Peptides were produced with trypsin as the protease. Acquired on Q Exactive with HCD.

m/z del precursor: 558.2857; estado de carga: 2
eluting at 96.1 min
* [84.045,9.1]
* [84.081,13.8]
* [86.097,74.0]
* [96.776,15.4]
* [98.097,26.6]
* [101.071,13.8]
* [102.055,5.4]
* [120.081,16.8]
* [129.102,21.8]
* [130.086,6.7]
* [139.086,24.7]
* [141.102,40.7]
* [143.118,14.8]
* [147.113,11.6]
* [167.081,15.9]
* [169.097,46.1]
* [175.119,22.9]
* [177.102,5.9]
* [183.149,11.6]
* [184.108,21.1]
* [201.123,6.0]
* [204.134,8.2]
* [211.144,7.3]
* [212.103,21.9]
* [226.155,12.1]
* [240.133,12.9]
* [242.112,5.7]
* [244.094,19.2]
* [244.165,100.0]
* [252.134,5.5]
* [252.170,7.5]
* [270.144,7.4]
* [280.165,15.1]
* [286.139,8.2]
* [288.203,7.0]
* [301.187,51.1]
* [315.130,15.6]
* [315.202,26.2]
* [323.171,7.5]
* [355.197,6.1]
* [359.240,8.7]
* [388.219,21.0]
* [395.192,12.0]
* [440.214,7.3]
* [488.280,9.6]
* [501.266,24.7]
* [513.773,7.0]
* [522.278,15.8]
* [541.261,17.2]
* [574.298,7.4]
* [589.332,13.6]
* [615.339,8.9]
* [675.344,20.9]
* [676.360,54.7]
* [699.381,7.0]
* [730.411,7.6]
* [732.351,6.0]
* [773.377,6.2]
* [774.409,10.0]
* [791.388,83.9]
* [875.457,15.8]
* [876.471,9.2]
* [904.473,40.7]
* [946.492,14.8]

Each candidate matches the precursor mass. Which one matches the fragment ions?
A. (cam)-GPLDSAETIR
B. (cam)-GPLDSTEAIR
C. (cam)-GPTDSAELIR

(cam)-GPLDSTEAIR, labeled B.

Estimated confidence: 0.85
Ions assigned: {"y1": 175.119, "y2": 288.203, "y3": 359.240, "y4": 488.280, "y5": 589.332, "y6": 676.360, "y7": 791.388, "y8": 904.473, "y9^2": 501.266, "b2": 212.103, "b4": 440.214, "y7-18": 773.377, "a2": 184.108, "imm E-18": 84.045, "imm L/I": 86.097, "imm E": 102.055}